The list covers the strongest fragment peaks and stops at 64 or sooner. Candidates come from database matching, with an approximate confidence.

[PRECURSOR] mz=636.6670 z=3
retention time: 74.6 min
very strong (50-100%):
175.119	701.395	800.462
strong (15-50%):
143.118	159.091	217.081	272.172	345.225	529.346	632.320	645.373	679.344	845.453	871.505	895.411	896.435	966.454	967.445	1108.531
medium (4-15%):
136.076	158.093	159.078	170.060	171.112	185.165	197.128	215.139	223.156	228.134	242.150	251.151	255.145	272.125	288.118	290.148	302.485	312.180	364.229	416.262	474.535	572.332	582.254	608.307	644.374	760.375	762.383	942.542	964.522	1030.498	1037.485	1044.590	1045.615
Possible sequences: {"HLIDEATDAAAVGDLAGLR": "confident"}
Mass error: +2.3 ppm
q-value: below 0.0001
Order taken from the database: H1-L2, D4-E5, T7-D8, G17-L18
Marked peaks:
m/z 175.119: y1+
m/z 345.225: y3+
m/z 416.262: y4+
m/z 529.346: y5+
m/z 644.374: y6+
m/z 701.395: y7+
m/z 800.462: y8+
m/z 871.505: y9+
m/z 942.542: y10+
m/z 251.151: b2+
m/z 364.229: b3+
m/z 608.307: b5+
m/z 679.344: b6+
m/z 895.411: b8+
m/z 966.454: b9+
m/z 1037.485: b10+
m/z 1108.531: b11+
m/z 158.093: y1-NH3+
m/z 762.383: b7-H2O+
m/z 223.156: a2+
m/z 143.118: int. AV-CO
m/z 171.112: int. AV
m/z 217.081: int. TD
m/z 228.134: int. AVG
m/z 242.150: int. AAV
m/z 272.125: int. VGD
m/z 288.118: int. ATD

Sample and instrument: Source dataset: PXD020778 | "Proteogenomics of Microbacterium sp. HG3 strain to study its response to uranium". Species sampled: Microbacterium sp. Experimental condition: strain: HG3. Enzyme used for proteolysis: trypsin. Instrument | Q Exactive HF.